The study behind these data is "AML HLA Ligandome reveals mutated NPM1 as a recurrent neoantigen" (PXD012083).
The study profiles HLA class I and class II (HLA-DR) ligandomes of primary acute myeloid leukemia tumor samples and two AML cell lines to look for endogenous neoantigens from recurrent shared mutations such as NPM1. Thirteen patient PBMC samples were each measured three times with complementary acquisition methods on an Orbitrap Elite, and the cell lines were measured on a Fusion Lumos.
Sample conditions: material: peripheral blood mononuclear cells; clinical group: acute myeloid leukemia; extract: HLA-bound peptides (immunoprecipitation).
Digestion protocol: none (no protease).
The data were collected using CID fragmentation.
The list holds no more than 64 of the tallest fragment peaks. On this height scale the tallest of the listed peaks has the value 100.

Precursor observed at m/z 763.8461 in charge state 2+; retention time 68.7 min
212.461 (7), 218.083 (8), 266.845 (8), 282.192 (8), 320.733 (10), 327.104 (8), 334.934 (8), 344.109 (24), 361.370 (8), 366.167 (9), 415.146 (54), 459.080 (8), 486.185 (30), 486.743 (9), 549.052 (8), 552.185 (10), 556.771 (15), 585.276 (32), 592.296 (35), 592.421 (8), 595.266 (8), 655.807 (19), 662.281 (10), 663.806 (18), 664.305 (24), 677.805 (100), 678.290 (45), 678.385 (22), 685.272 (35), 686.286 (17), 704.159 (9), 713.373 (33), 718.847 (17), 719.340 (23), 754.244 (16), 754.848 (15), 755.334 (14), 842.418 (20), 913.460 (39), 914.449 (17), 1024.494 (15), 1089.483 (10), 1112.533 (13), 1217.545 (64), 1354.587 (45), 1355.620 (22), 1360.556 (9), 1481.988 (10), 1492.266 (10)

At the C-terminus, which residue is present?
G = glycine.

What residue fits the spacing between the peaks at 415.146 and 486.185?
The peaks are 71.039 apart, matching alanine (A) with residue mass 71.037.

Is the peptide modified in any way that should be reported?
Yes, the peptide carries acetylation on the N-terminus.

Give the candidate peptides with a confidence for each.
(+42.01)-GEDAAQAEKFQHPG
How sure: high, 99%

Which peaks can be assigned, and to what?
585.276 → y5
713.373 → y6
842.418 → y7
913.460 → y8
1112.533 → y10
556.771 → y10 2+
592.296 → y11 2+
344.109 → b3
415.146 → b4
486.185 → b5
685.272 → b7
1089.483 → b10
1217.545 → b11
1354.587 → b12
677.805 → b12 2+
1024.494 → y9-NH3
754.848 → precursor-H2O 2+
755.334 → precursor-NH3 2+

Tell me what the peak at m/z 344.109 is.
m/z 344.109 is assigned as b3, that is, the first 3 residues (GED), charge 1+.

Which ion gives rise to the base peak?
That peak, m/z 677.805, is b12 2+: the first 12 residues (GEDAAQAEKFQH), charge 2+.

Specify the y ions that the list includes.
y5, y6, y7, y8, y10 and y11.

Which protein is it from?
Caveolae-associated protein 2 (CAVIN2, O95810), residues 2 to 15.